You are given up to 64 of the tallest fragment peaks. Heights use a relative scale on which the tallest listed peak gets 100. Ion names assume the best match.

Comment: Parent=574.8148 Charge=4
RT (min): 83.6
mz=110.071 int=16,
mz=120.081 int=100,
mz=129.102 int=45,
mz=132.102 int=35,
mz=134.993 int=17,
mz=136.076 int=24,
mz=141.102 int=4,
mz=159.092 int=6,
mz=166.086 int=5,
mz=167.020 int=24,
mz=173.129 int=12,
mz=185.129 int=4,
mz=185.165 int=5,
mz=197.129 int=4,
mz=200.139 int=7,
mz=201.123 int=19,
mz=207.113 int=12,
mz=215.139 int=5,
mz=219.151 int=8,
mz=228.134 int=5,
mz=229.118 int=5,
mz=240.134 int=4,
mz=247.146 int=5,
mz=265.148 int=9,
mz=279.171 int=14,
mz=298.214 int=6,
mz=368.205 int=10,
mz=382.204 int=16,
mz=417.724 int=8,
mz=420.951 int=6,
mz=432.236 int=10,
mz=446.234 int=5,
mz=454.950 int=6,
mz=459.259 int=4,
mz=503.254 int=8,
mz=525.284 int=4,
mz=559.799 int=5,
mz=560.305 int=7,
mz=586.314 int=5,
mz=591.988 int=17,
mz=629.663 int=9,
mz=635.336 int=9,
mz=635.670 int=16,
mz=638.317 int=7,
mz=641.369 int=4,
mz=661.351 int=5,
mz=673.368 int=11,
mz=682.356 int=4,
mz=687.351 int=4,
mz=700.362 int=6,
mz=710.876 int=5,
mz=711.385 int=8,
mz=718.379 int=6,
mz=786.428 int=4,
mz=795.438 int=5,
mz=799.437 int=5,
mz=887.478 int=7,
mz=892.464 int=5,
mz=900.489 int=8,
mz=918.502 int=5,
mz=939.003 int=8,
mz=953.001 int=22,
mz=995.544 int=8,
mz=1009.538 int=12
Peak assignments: y1 132.102, y2 279.171, b4 432.236, b5^2 265.148, b7^2 382.204, b8^2 417.724, b9^2 446.234, b11^2 503.254, b12^2 559.799, b16^3 525.284, b18^2 887.478, b18^3 591.988, b19^2 953.001, b19^3 635.670, b20^2 1009.538, b20^3 673.368, b15-H2O^2 700.362, internal VT-CO 173.129, internal VT 201.123, internal GGI 228.134, immonium H 110.071, immonium F 120.081
Assignment: RFGAPPHAGGGIGLERVTMLFL [0.99]
Mods: none | Error: -0.4 ppm | Matched intensity: 51% | From protein: Aspartate--tRNA ligase, cytoplasmic (DARS1, P14868) | Residues: 460-481 | Residues the ladder does not order: R1-A4, P6-H7, G13-R16, V17-T18

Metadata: The study's record names Escherichia coli and Homo sapiens. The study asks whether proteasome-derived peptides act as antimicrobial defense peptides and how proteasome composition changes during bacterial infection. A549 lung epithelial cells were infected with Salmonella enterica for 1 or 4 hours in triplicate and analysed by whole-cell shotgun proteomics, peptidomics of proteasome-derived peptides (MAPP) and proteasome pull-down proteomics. Conditions of this sample: strain: A549; material: cells. The analysis was done without digesting the sample with a protease. Acquired on Orbitrap Exploris 480 with HCD.